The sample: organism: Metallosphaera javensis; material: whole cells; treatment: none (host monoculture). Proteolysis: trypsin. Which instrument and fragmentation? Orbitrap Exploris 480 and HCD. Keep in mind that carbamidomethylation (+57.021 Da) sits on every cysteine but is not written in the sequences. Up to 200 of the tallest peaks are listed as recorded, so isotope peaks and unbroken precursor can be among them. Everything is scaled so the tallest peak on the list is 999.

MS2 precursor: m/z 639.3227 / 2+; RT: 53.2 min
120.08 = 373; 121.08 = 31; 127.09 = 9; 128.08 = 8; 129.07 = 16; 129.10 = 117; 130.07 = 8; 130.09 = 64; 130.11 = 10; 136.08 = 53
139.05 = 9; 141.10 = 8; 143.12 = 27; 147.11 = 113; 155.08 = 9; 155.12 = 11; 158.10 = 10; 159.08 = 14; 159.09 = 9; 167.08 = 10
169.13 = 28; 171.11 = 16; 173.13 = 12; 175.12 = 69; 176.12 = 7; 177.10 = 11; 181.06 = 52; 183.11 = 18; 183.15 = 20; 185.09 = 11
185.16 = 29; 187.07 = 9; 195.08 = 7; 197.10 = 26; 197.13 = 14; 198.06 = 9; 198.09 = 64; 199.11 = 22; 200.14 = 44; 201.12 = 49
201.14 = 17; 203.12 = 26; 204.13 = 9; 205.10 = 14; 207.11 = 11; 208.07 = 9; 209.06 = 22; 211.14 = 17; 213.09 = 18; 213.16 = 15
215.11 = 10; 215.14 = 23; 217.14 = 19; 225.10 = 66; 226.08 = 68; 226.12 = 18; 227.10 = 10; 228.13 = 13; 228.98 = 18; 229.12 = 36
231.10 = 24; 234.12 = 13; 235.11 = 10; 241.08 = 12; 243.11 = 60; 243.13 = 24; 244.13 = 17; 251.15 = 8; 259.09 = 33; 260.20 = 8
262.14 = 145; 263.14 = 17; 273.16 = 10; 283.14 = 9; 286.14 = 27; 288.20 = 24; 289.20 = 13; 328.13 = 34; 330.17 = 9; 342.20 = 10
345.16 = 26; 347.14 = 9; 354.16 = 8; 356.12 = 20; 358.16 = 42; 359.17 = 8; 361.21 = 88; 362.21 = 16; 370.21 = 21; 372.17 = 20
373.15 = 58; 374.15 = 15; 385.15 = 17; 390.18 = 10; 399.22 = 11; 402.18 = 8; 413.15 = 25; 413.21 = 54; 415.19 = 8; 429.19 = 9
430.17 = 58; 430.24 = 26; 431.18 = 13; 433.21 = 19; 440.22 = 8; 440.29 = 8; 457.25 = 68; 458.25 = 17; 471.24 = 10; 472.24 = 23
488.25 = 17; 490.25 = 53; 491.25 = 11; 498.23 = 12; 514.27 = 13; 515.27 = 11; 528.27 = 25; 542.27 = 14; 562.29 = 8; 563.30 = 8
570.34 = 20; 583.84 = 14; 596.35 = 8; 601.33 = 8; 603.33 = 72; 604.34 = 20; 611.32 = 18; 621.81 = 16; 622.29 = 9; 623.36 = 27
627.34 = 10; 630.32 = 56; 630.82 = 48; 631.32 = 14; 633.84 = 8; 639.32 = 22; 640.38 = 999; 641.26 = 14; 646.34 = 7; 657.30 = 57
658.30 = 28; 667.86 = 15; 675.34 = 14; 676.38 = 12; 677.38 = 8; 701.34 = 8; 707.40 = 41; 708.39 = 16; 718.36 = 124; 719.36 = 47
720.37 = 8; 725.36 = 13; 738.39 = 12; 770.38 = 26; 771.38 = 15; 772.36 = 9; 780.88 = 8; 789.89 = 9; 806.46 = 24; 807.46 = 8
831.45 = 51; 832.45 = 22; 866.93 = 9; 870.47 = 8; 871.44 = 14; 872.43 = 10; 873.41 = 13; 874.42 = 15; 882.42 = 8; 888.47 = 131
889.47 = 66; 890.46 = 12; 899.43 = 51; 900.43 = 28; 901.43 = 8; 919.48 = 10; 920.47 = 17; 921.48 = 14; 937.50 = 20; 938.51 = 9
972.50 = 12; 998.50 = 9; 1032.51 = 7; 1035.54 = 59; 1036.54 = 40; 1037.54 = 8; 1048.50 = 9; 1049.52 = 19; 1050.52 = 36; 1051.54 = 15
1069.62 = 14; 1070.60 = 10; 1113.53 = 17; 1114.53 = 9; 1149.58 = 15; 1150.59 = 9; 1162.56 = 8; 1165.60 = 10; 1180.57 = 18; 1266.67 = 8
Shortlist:
- QNFGLDLEVDK - high
Monoisotopic mass: 1276.6299 Da; Bond coverage: 10 of 10; Measured neutral mass: 1276.631 Da
Ions assigned:
* 120.08 = imm(F)
* 121.08 = imm(F)+i
* 129.10 = y1-H2O
* 130.09 = y1-NH3
* 130.11 = y1-H2O+i
* 143.12 = int(GL-CO)
* 147.11 = y1
* 171.11 = int(GL)
* 177.10 = int(FG-CO)
* 201.12 = int(LD-CO)
* 205.10 = int(FG)
* 215.11 = a2
* 215.14 = int(LE-CO)
* 225.10 = b2-H2O
* 226.08 = b2-NH3
* 229.12 = int(LD)
* 243.11 = b2
* 243.13 = int(LE)
* 244.13 = y2-H2O
* 262.14 = y2
* 263.14 = y2+i
* 286.14 = int(GLD)
* 342.20 = int(LDL)
* 358.16 = int(DLE)
* 359.17 = int(DLE)+i
* 361.21 = y3
* 362.21 = y3+i
* 372.17 = b3-H2O
* 373.15 = b3-NH3
* 374.15 = b3-NH3+i
* 390.18 = b3
* 399.22 = int(GLDL)
* 429.19 = b4-H2O
* 430.17 = b4-NH3
* 431.18 = b4-NH3+i
* 433.21 = int(FGLD)
* 472.24 = y4-H2O
* 490.25 = y4
* 491.25 = y4+i
* 542.27 = b5-H2O
* 603.33 = y5
* 604.34 = y5+i
* 630.32 = p-H2O²⁺
* 630.82 = p-H2O²⁺+i
* 631.32 = p-H2O²⁺+2i
* 639.32 = p²⁺
* 657.30 = b6-H2O
* 718.36 = y6
* 719.36 = y6+i
* 720.37 = y6+2i
* 770.38 = b7-H2O
* 771.38 = b7-H2O+i
* 831.45 = y7
* 832.45 = y7+i
* 870.47 = y8-H2O
* 871.44 = y8-NH3
* 888.47 = y8
* 889.47 = y8+i
* 899.43 = b8-H2O
* 900.43 = b8-H2O+i
* 901.43 = b8-H2O+2i
* 998.50 = b9-H2O
* 1035.54 = y9
* 1036.54 = y9+i
* 1037.54 = y9+2i
* 1113.53 = b10-H2O
* 1114.53 = b10-H2O+i
* 1149.58 = y10
* 1150.59 = y10+i